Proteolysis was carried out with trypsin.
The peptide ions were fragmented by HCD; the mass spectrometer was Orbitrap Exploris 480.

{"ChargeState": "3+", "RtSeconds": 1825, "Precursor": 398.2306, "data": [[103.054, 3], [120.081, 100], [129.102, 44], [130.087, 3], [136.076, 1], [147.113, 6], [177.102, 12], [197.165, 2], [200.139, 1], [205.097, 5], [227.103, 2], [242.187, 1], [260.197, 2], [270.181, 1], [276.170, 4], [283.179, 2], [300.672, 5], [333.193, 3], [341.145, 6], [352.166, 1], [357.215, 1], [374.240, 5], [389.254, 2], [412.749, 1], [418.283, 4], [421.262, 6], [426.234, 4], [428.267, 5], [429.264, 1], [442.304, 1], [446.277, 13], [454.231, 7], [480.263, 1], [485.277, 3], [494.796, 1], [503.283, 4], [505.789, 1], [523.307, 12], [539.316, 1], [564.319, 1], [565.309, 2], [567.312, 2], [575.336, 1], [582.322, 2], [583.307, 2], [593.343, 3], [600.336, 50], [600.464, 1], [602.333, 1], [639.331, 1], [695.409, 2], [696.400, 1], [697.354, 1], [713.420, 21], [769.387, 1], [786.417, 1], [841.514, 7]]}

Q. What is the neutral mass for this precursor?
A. Mass (neutral) 1191.670 Da, computed as (m/z − 1.00728) × 3.

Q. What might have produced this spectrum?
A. FGFKLPENIK
Reliability: near certain, 99%

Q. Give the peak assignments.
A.
- imm. F, 120.081
- y1-18, 129.102
- y1-17, 130.087
- y1, 147.113
- a2, 177.102
- b2, 205.097
- int(PE), 227.103
- y2-18, 242.187
- y2, 260.197
- int(FK), 276.170
- y5^2, 300.672
- int(GFK), 333.193
- int(PEN), 341.145
- b3, 352.166
- y6^2, 357.215
- y3, 374.240
- int(FKL), 389.254
- y7-17^2, 412.749
- y7^2, 421.262
- int(GFKL), 446.277
- int(LPEN), 454.231
- b4, 480.263
- y4-18, 485.277
- y8^2, 494.796
- y4, 503.283
- y9^2, 523.307
- b5-18, 575.336
- y5-18, 582.322
- y5-17, 583.307
- b5, 593.343
- y5, 600.336
- y6-18, 695.409
- y6-17, 696.400
- y6, 713.420
- y7, 841.514

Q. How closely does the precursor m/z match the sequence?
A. Computed m/z 398.2290, giving +4.0 ppm error.

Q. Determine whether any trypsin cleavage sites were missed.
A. The peptide has 1, after K4.

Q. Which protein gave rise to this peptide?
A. Iduronate-2-sulfatase (Celly_1796, F0RBY5, Cellulophaga lytica), residues 159 to 168.